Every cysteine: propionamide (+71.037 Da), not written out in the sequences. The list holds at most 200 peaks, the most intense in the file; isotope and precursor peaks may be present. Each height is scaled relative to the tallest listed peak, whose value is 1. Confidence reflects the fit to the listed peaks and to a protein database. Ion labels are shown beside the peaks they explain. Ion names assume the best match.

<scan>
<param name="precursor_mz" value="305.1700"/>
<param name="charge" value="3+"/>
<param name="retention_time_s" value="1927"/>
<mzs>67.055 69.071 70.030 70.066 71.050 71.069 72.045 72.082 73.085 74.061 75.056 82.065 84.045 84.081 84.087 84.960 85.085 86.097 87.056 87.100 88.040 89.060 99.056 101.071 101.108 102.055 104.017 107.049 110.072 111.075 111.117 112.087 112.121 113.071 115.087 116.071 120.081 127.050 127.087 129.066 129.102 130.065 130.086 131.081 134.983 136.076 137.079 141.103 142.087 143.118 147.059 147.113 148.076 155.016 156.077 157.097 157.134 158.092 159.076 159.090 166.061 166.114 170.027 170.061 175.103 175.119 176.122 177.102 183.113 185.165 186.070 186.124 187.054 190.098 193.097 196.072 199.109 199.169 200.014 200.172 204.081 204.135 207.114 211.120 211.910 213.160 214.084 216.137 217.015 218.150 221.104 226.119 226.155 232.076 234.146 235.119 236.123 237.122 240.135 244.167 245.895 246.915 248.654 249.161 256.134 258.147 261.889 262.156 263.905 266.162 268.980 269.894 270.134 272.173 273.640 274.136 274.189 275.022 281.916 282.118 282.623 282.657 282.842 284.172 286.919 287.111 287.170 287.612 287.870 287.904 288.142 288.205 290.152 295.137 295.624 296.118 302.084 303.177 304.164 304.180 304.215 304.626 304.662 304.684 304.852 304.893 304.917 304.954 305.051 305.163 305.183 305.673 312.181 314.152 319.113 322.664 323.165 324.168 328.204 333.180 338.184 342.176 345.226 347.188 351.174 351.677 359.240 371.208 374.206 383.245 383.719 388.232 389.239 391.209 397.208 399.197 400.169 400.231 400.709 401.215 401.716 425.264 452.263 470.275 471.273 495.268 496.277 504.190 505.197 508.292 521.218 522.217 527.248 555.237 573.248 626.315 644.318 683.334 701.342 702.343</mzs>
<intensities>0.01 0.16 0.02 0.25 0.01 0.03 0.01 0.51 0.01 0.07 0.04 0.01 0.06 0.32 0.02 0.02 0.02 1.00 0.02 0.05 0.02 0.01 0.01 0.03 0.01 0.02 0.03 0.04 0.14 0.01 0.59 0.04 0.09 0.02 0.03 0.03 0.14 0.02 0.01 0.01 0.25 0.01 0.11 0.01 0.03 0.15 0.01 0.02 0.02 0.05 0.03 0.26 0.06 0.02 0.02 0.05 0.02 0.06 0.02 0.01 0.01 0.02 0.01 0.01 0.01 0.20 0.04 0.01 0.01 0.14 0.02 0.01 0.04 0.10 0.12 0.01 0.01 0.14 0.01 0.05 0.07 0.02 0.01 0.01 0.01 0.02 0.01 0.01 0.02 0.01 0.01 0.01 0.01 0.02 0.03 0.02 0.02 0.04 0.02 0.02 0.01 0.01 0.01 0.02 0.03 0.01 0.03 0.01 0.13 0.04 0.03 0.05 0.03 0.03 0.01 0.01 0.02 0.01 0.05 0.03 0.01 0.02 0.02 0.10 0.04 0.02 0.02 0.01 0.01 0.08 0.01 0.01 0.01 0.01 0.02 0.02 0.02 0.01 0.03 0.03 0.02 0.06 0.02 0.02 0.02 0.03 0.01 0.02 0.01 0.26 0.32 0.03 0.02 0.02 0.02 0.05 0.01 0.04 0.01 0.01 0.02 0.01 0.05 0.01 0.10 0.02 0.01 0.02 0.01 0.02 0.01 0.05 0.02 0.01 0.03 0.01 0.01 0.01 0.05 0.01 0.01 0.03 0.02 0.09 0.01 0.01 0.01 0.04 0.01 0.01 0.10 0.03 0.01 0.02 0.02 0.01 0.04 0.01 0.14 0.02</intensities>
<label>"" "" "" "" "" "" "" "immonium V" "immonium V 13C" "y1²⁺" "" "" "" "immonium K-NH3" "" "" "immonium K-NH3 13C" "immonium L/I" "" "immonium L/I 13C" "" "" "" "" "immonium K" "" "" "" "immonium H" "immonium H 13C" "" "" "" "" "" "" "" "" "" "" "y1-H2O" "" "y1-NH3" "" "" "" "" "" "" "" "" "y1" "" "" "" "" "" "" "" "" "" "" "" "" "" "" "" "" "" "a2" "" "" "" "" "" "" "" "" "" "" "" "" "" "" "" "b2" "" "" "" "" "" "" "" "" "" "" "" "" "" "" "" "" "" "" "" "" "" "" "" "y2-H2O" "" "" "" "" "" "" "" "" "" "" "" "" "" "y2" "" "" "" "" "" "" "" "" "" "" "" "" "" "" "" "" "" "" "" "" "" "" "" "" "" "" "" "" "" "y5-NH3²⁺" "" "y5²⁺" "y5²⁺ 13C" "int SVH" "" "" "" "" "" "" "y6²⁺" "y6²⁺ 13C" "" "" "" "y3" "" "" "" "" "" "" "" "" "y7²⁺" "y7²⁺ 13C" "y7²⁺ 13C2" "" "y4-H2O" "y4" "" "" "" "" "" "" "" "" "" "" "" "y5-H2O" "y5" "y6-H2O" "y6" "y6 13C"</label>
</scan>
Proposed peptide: IVGCSVHK
Reliability: 0.99
Error: +3.3 ppm
Matched intensity: 38%
Bonds covered: 7 of 7
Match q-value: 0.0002
Precursor neutral mass: 912.488 Da
Stretches of unproven order: none

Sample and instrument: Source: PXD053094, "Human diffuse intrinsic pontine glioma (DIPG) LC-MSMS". Source organism: Homo sapiens. Conditions of this sample: material: anti-Flag immunoprecipitate from whole-cell lysate; extract: Flag affinity pull-down, SDS-PAGE gel bands. Digest: trypsin. MS instrument: Q Exactive HF | fragmentation: HCD.